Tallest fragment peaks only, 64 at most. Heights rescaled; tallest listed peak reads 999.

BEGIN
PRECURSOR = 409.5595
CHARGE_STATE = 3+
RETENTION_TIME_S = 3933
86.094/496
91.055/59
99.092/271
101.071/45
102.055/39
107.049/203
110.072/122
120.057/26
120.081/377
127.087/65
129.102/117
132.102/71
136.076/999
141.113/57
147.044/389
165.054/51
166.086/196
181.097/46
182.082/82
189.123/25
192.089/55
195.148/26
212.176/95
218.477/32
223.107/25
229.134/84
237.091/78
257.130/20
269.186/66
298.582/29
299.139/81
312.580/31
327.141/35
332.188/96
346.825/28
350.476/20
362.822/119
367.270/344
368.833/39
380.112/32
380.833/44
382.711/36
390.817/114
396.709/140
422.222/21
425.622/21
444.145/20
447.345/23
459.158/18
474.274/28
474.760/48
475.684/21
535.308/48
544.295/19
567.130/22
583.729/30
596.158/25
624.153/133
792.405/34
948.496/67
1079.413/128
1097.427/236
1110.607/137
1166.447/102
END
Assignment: RQHLQEVGLF (confidence 0.99)
PTMs: none
Elemental formula: C55H87N17O15
Theoretical neutral mass: 1225.6568 Da
Error: -0.1 ppm
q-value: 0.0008
Measured neutral mass: 1225.657 Da
Assignments: 86.094 [immonium L/I]; 101.071 [immonium Q]; 102.055 [immonium E]; 110.072 [immonium H]; 120.081 [immonium F]; 166.086 [y1]; 332.188 [b5++]; 396.709 [b6++]; 422.222 [b3]; 474.760 [b8++]; 535.308 [b4]; 792.405 [b6]; 948.496 [b8]

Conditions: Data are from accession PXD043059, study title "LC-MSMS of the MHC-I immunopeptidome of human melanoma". The material is from Homo sapiens. Recorded for this sample: extract: MHC class I immunoprecipitated peptides. The peptides under study were measured in the absence of a protease digestion step. The mass spectrometer used for acquisition was orbitrap.